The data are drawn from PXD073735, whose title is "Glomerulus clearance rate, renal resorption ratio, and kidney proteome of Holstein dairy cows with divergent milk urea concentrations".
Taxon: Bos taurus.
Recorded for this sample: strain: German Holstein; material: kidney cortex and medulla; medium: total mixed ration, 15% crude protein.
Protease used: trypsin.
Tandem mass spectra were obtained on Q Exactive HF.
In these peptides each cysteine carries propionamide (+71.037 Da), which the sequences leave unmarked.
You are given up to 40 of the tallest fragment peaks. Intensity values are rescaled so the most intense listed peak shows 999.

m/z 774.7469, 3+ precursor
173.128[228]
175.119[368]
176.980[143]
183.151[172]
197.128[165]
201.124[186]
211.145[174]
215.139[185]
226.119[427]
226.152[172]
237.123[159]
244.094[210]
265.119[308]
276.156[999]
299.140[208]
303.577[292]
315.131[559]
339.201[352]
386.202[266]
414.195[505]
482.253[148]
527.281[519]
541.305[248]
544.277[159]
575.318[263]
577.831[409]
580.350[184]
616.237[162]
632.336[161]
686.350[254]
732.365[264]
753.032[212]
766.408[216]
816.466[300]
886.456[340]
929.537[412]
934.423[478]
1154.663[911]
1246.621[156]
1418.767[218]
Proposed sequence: AGADVIITYYTPQLLQWLKE (strong)
PTMs: none
Chemical formula: C110H168N24O31
Theoretical neutral mass: 2321.2307 Da
Mass error: -5.1 ppm
Marked peaks:
197.128	internal-IT-H2O
215.139	internal-IT
226.119	internal-PQ
237.123	internal-TY-CO
244.094	internal-GAD
265.119	internal-TY
276.156	y2
315.131	b4
339.201	internal-PQL
386.202	a5
414.195	b5
527.281	b6
575.318	y4
577.831	y9^2+
686.350	y5-NH3
816.466	y6
886.456	b9-H2O
929.537	y7
1154.663	y9
1418.767	y11